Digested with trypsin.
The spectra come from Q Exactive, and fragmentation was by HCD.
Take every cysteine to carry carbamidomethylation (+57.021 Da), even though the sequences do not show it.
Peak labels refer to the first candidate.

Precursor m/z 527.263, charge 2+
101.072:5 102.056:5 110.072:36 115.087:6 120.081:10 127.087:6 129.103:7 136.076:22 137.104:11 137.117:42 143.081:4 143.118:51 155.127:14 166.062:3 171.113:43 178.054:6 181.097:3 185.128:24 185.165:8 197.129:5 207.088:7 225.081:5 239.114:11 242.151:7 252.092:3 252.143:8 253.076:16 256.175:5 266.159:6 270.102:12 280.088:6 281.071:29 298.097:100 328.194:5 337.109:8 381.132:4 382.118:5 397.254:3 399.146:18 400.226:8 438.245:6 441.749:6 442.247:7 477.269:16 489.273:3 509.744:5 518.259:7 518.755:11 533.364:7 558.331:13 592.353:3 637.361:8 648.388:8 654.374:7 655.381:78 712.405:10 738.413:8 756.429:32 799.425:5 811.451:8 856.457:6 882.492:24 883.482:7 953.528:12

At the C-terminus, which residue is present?
R, that is, arginine.

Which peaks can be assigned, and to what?
298.097  b2
655.381  y5
110.072  imm H
756.429  y6
185.128  y1
136.076  imm Y
399.146  b3
558.331  y4
270.102  a2
239.114  internal-HT
518.755  parent-NH3(2+)
738.413  y6-H2O
518.259  parent-H2O(2+)
438.245  y7-H2O(2+)
280.088  b2-H2O
328.194  y5(2+)
381.132  b3-H2O

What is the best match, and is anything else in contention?
CHTPPLYR(+10.01), probability 98%